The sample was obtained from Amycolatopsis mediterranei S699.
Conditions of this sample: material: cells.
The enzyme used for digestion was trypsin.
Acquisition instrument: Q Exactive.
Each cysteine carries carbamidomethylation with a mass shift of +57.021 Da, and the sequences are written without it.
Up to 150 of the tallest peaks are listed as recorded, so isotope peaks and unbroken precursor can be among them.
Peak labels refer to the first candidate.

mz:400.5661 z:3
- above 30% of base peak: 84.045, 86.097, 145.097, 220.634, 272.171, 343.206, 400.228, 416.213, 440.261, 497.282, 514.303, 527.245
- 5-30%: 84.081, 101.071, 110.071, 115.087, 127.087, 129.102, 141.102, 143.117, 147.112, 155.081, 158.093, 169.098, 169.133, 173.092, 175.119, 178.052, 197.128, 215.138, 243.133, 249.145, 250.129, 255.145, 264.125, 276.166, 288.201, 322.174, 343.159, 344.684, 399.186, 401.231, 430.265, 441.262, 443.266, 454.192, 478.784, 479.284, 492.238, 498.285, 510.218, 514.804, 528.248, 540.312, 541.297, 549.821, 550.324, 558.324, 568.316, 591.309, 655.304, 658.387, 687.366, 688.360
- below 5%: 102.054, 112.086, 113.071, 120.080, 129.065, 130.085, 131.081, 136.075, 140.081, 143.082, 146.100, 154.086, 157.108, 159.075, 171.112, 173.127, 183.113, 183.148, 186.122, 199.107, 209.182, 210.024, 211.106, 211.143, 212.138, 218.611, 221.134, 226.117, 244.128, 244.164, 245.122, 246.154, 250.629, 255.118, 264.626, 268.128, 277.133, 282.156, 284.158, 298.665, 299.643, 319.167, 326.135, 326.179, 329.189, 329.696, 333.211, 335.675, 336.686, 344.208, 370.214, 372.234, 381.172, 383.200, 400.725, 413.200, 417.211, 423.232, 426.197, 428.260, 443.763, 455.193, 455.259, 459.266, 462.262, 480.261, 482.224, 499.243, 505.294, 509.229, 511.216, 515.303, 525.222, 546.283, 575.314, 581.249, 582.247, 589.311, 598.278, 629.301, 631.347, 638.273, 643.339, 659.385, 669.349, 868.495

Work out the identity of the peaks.
y1 = 175.12, y4 = 462.26, y6 = 658.39, y6^2 = 329.70, y8^2 = 443.27, y9^2 = 478.78, y10^2 = 514.30, y10^3 = 343.21, y11^2 = 549.82, b2 = 173.09, b3 = 244.13, y1-H2O = 157.11, y1-NH3 = 158.09, y2-NH3 = 245.12, y8-NH3 = 868.50, y10-H2O^2 = 505.29, b2-H2O = 155.08, b3-H2O = 226.12, a2 = 145.10, Imm-R-NH3 = 112.09, a2 M+1 = 146.10, y8^2 M+1 = 443.76, y9^2 M+1 = 479.28, y10^2 M+1 = 514.80, y10^2 M+2 = 515.30, y11^2 M+1 = 550.32, y6 M+1 = 659.39

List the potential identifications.
1) TAAAARPVVTSR | 99%